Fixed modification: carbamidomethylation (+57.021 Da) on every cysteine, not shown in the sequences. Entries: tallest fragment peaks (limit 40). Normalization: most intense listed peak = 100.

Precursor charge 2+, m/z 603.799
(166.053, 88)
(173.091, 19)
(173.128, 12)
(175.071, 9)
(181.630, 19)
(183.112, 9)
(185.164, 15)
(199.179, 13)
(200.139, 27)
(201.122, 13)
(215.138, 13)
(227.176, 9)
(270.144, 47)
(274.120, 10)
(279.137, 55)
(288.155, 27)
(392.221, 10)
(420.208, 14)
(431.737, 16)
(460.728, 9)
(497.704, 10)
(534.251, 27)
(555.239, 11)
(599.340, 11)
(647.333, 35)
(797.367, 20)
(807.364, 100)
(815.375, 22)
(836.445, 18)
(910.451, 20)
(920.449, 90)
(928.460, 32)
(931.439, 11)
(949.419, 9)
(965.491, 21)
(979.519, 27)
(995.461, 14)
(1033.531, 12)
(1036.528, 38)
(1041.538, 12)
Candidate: EAEKDEILLM[Oxidation]
Confidence: uncertain
Next best: n/a
Peak assignments: 166.053 is y1; 279.137 is y2; 928.460 is b8; 815.375 is b7; 797.367 is b7-H2O; 910.451 is b8-H2O; 173.091 is a2; 215.138 is y2-CH4SO; 1041.538 is b9; 555.239 is b5-H2O; 392.221 is y3

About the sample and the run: Material from Saccharomyces cerevisiae was analysed. Conditions of this sample: strain: BY4741; material: isolated vacuoles; genotype: vps35 deletion; time: stationary phase. Digested with trypsin. Instrument used: Orbitrap Eclipse. Fragmentation used: HCD.